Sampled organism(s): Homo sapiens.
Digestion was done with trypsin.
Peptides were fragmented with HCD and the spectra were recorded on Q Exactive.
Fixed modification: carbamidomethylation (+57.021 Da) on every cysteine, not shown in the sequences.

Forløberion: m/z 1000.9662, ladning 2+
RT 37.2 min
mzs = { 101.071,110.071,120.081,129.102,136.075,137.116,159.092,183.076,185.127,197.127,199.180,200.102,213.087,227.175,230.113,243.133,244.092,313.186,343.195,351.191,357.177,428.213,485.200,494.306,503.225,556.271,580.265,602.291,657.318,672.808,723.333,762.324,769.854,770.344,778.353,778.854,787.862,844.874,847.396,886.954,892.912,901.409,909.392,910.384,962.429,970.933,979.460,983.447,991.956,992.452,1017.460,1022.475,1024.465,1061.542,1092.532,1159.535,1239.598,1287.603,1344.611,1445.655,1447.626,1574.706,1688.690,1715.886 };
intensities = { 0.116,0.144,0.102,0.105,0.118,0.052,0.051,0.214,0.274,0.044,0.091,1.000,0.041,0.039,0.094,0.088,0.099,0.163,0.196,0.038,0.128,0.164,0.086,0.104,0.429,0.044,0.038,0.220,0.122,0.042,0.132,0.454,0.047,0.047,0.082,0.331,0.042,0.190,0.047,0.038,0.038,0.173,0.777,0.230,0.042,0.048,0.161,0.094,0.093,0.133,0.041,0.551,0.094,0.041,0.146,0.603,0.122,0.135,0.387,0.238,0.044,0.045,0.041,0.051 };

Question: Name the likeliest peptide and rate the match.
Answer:
1. AQLDQTGQHLFCVCGTR[Label:13C(6)15N(4)], very high

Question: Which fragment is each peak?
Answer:
m/z 185.127: y1
m/z 343.195: y3
m/z 503.225: y4
m/z 602.291: y5
m/z 762.324: y6
m/z 909.392: y7
m/z 1022.475: y8
m/z 1159.535: y9
m/z 580.265: y9^2+
m/z 1287.603: y10
m/z 1344.611: y11
m/z 672.808: y11^2+
m/z 1445.655: y12
m/z 723.333: y12^2+
m/z 844.874: y14^2+
m/z 901.409: y15^2+
m/z 200.102: b2
m/z 313.186: b3
m/z 428.213: b4
m/z 556.271: b5
m/z 657.318: b6
m/z 979.460: b9
m/z 1092.532: b10
m/z 1239.598: b11
m/z 778.353: y13-H2O^2+
m/z 778.854: y13-NH3^2+
m/z 892.912: y15-NH3^2+
m/z 183.076: b2-NH3
m/z 962.429: b9-NH3
m/z 991.956: precursor-H2O^2+
m/z 992.452: precursor-NH3^2+
m/z 230.113: int QT
m/z 244.092: int DQ
m/z 357.177: int QLD
m/z 101.071: Imm-Q
m/z 110.071: Imm-H
m/z 120.081: Imm-F

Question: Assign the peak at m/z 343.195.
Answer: m/z 343.195 corresponds to y3, i.e. the last 3 residues (GTR), charge 1+.

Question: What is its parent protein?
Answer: Transducin beta-like protein 3 (TBL3, Q12788), residues 30 to 46.

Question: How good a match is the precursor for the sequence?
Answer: That is an error of -2.7 ppm, since the calculated m/z is 1000.9689.

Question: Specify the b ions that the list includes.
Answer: b2, b3, b4, b5, b6, b9, b10 and b11.